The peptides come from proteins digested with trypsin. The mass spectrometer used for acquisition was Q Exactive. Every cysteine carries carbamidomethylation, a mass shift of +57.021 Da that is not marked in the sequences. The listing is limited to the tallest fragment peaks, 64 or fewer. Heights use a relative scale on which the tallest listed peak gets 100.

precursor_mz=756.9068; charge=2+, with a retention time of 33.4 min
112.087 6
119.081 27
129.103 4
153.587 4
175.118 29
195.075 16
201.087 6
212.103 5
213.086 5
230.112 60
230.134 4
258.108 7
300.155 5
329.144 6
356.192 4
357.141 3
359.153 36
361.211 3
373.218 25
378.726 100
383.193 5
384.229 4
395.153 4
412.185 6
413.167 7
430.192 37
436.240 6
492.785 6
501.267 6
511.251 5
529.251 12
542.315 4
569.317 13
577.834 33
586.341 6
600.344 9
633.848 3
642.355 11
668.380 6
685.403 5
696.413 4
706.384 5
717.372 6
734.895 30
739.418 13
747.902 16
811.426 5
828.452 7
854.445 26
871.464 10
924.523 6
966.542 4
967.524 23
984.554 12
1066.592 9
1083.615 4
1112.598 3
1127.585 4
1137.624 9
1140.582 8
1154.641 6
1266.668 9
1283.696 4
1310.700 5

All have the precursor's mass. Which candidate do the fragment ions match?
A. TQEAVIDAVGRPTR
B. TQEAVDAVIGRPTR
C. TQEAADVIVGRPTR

Answer: A

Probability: 99%
What each peak is: 378.726 = y7++ | 230.112 = b2+ | 430.192 = b4+ | 359.153 = b3+ | 577.834 = y11++ | 175.118 = y1+ | 854.445 = y8-NH3+ | 373.218 = y3+ | 967.524 = y9-NH3+ | 747.902 = parent-H2O++ | 569.317 = y5-NH3+ | 739.418 = y7-NH3+ | 984.554 = y9+ | 529.251 = b5+ | 642.355 = b6+ | 871.464 = y8+ | 1266.668 = y12-NH3+ | 1066.592 = y10-NH3+ | 1137.624 = y11-NH3+ | 1140.582 = b11+ | 413.167 = b4-NH3+ | 258.108 = internal QE | 586.341 = y5+ | 329.144 = internal QEA | 201.087 = internal EA | 668.380 = y6-NH3+ | 501.267 = a5+ | 1154.641 = y11+ | 436.240 = y8++ | 492.785 = y9++ | 112.087 = immonium R-NH3 | 412.185 = b4-H2O+ | 706.384 = y13++ | 212.103 = b2-H2O+ | 511.251 = b5-H2O+ | 300.155 = internal EAV | 685.403 = y6+ | 213.086 = b2-NH3+ | 1283.696 = y12+ | 1083.615 = y10+ | 542.315 = y10++ | 356.192 = y3-NH3+ | 966.542 = y9-H2O+ | 1112.598 = a11+ | 633.848 = y12-NH3++